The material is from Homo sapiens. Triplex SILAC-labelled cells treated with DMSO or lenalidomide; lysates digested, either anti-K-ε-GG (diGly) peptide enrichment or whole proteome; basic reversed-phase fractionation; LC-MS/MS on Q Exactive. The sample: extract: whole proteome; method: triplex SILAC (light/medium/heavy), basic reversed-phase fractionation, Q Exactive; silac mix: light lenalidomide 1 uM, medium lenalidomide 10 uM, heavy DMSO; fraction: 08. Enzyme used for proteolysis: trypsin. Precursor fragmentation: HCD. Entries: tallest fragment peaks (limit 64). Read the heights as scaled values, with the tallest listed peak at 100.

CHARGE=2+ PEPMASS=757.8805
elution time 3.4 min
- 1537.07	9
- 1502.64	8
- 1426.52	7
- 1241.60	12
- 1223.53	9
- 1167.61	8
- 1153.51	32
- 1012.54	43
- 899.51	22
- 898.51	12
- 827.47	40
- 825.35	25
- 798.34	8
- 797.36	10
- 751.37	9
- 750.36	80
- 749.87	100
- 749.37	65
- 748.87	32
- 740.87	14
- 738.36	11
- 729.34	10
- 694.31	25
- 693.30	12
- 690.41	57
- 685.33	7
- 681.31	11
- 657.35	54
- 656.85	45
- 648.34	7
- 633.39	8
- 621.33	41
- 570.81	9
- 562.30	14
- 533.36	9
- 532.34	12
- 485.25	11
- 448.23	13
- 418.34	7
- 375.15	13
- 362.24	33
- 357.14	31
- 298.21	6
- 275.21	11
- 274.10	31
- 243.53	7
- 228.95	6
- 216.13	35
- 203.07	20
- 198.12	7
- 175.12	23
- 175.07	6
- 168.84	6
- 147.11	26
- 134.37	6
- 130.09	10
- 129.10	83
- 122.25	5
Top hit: SDATQNAHGTGISKK 99%
Formula: C61H103N21O24 | Mass error: -1.3 ppm | Taxon: Homo sapiens | Residues the ladder does not order: S1-D2, G11-I12
Peak assignments: {"y1": 147.11, "y2": 275.21, "y3": 362.24, "y5": 532.34, "y6": 633.39, "y7": 690.41, "y8": 827.47, "y9": 898.51, "y10": 1012.54, "y11^2+": 570.81, "y12^2+": 621.33, "y13^2+": 656.85, "b2": 203.07, "b3": 274.10, "b4": 375.15, "b8": 825.35, "b12": 1153.51, "y1-H2O": 129.10, "y1-NH3": 130.09, "y13-NH3^2+": 648.34, "b4-H2O": 357.14, "b13-NH3": 1223.53, "a2": 175.07, "precursor-H2O^2+": 748.87, "precursor-NH3^2+": 749.37, "SK-H2O internal": 198.12, "SK internal": 216.13, "y13^2+ isotope": 657.35, "precursor-NH3^2+ isotope": 749.87}